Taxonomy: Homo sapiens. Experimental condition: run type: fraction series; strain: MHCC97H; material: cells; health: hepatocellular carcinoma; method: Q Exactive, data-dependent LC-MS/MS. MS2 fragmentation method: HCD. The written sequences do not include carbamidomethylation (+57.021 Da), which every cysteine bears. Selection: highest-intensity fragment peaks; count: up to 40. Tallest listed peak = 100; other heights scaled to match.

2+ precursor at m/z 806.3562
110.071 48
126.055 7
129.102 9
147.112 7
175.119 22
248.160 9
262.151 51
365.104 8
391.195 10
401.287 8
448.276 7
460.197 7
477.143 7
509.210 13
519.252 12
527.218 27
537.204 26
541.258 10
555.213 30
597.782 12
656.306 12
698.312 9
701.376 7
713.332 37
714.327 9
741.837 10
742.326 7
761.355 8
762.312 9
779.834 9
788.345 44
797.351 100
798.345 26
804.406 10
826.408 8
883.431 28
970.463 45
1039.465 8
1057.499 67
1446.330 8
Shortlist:
- ESGSGHSSGLGHQESR | 0.99
Mods: none; Molecular formula: C62H98N24O27; Calculated monoisotopic mass: 1610.7033 Da; Error: -3.4 ppm; Explained intensity: 70%; Cleavages seen: 13 of 15; Species: Homo sapiens; Measured neutral mass: 1610.698 Da; Stretches of unproven order: G3-G5
Peak labels: 175.12: y1+, 262.15: y2+, 391.20: y3+, 519.25: y4+, 656.31: y5+, 713.33: y6+, 826.41: y7+, 883.43: y8+, 970.46: y9+, 1057.50: y10+, 597.78: y11++, 698.31: y14++, 741.84: y15++, 555.21: b6+, 537.20: b6-H2O+, 527.22: a6+, 797.35: parent-H2O++, 110.07: imm H